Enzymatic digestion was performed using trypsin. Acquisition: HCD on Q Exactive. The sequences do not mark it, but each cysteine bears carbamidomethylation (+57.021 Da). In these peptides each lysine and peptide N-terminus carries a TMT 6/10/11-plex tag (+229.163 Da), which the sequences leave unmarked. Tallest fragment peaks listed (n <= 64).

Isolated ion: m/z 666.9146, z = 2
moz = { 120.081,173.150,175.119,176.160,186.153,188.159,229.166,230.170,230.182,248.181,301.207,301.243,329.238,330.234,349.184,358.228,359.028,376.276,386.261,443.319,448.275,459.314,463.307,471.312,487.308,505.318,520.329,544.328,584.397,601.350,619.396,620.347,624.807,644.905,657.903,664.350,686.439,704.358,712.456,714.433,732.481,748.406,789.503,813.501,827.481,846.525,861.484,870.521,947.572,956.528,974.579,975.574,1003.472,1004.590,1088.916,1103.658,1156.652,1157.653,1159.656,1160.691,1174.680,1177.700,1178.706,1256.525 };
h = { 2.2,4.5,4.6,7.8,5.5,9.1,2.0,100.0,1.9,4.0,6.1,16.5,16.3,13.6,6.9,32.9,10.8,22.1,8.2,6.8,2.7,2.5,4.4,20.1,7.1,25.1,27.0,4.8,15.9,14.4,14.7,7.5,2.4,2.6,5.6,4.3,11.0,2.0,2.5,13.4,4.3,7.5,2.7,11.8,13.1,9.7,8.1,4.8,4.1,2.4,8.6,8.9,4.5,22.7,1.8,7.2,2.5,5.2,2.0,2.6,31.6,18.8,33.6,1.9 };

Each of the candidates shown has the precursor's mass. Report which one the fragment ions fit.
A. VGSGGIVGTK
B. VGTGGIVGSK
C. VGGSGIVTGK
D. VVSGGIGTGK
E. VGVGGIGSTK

(B)

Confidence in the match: 99%
Fragment matches: cleaved tag (230.17), a1 (301.24), b1 (329.24), y5-17^2+ (358.23), y1 (376.28), b2 (386.26), a3 (459.31), y2 (463.31), b3 (487.31), y3 (520.33), b4 (544.33), b5 (601.35), y4 (619.40), a6 (686.44), b6 (714.43), y5 (732.48), y6 (789.50), b7 (813.50), y7 (846.53), b8 (870.52), y8 (947.57), y9 (1004.59)
Likely co-fragmented peptide: QLLQDEK, 2+, precursor 666.40. Ions: b2 (471.31), y2 (505.32), b3 (584.40), y3 (620.35), b4 (712.46), y4 (748.41), b5 (827.48), y5 (861.48), b6 (956.53)